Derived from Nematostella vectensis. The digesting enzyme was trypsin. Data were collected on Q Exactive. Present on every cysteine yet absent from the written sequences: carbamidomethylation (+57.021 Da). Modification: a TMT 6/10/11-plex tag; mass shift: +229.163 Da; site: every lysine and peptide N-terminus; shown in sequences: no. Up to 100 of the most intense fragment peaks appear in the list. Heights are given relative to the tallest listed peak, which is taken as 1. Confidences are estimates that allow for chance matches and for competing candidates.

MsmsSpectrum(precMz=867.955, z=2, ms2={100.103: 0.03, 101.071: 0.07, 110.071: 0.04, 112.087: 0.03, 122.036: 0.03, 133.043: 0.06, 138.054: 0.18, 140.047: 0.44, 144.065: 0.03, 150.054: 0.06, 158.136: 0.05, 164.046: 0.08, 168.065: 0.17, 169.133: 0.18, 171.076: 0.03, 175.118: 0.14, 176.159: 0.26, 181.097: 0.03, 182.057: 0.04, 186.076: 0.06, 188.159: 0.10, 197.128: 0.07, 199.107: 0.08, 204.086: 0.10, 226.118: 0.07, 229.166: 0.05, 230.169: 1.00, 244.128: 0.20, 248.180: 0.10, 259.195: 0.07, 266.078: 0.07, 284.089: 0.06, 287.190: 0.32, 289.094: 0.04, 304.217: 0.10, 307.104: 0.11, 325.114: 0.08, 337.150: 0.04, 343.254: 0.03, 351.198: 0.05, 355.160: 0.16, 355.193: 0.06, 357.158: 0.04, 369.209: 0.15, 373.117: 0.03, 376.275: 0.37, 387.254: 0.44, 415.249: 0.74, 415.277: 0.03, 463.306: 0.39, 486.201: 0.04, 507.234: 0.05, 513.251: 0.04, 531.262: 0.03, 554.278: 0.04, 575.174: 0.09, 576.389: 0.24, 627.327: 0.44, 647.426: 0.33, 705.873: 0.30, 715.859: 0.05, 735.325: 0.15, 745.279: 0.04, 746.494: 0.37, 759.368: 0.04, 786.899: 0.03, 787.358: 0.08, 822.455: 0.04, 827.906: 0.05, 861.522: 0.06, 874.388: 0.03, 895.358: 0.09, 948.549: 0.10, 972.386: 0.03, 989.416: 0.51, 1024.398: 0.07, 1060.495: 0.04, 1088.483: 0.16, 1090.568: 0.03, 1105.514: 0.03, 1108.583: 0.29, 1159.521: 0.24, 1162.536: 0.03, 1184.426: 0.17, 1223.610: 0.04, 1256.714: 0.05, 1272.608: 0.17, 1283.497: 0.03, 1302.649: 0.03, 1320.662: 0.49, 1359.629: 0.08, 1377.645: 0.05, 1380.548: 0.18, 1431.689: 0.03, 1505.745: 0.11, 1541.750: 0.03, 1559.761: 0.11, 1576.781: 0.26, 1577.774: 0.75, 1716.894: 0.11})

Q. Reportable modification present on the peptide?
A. Nope.

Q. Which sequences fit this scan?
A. GQPDCSDVALSK
Conf.: confident, 99%

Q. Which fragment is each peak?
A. y1 +K (376.275), y2 +S (463.306), y3 +L (576.389), y4 +A (647.426), y5 +V (746.494), y6 +D (861.522), y7 +S (948.549), y8 +C (1108.583), y9 +D (1223.610), y10 +P (1320.662), b1 +G (287.190), b2 +Q (415.249), b4 +PD (627.327), b5 +C (787.358), b6 +S (874.388), b7 +D (989.416), b8 +V (1088.483), b9 +A (1159.521), b10 +L (1272.608), b11 +S (1359.629), y8-H2O (1090.568), y10-H2O (1302.649), y11-NH3 (1431.689), y11-H2O++ (715.859), b7-NH3 (972.386), a1 (259.195), a2 (387.254), a8 (1060.495), internal QP (226.118), internal PDC (373.117), internal PDCSD (575.174), Imm-Q (101.071), Imm-C(cam) (133.043), tag ion (230.169)